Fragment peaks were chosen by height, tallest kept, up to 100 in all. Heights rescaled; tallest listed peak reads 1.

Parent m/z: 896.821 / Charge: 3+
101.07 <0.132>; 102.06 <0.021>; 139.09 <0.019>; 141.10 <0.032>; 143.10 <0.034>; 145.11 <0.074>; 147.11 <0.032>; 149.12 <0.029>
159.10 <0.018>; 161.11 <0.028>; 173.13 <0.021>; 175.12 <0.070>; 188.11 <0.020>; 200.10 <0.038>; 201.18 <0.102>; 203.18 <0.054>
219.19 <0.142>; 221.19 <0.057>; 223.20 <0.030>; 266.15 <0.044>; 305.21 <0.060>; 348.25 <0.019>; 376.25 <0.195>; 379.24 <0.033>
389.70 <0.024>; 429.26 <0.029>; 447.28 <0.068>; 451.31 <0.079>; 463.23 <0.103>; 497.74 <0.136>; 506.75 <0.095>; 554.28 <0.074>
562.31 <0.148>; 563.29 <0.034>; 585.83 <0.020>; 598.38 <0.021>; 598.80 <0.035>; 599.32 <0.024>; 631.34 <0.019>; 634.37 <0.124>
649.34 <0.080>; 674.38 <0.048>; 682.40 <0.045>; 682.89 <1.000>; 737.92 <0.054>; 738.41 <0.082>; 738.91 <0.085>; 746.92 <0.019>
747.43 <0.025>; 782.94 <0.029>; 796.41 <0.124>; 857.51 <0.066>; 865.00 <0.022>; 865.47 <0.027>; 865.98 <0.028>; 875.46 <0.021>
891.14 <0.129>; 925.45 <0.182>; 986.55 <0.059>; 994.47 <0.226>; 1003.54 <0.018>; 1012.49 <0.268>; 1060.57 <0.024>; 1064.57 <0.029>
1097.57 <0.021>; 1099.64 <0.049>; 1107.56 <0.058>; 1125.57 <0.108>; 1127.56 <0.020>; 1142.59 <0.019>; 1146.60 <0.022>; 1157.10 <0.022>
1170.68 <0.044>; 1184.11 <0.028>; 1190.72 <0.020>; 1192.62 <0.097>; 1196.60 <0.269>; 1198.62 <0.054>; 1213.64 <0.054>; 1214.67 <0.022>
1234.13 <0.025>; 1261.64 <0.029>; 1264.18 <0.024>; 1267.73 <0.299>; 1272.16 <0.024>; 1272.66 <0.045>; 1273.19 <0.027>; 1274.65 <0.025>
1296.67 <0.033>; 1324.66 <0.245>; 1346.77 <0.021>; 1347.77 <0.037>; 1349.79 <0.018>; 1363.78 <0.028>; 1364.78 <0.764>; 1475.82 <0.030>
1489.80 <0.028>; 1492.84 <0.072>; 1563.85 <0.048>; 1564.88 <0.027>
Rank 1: (itraq8)-AADSFESLAQPPALESYK(itraq8)R, probability 0.99
Modified residues: an iTRAQ 8-plex tag on the N-terminus and an iTRAQ 8-plex tag on K18; Share of listed intensity explained: 69%; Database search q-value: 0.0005; Source protein: Plastid lipid-associated protein/fibrillin conserved domain-containing protein (PTTT1_LOCUS54028, A0A8J9SJ76); Location: 85-103; Species: Phaeodactylum tricornutum; Precursor neutral mass: 2687.441 Da; Residues the ladder does not order: S16-K18
Interpreted peaks: y1 +R (175.12) | y4 +SYK(itraq8) (857.51) | y4^2 (429.26) | y5 +E (986.55) | y6 +L (1099.64) | y7 +A (1170.68) | y8 +P (1267.73) | y8^2 (634.37) | y9 +P (1364.78) | y9^2 (682.89) | y10 +Q (1492.84) | y10^2 (746.92) | y18^2 (1157.10) | b1 +(itraq8)-A (376.25) | b2 +A (447.28) | b3 +D (562.31) | b4 +S (649.34) | b5 +F (796.41) | b6 +E (925.45) | b7 +S (1012.49) | b8 +L (1125.57) | b9 +A (1196.60) | b10 +Q (1324.66) | y9-H2O (1346.77) | y9-NH3^2 (674.38) | y10-NH3 (1475.82) | y10-H2O^2 (737.92) | y10-NH3^2 (738.41) | b4-H2O (631.34) | b7-H2O (994.47) | b8-H2O (1107.56) | a1 (348.25) | a10 (1296.67) | p-NH3^3 (891.14) | internal AQ (200.10) | internal PPA (266.15) | Q immonium (101.07) | E immonium (102.06) | whole tag (305.21) | y10-NH3^2 13C (738.91)

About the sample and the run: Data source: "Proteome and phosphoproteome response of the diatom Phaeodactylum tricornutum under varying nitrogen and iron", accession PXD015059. Sample organism: Phaeodactylum tricornutum. Experimental condition: material: cells. Cleaved with trypsin. Recorded on LTQ Orbitrap Velos.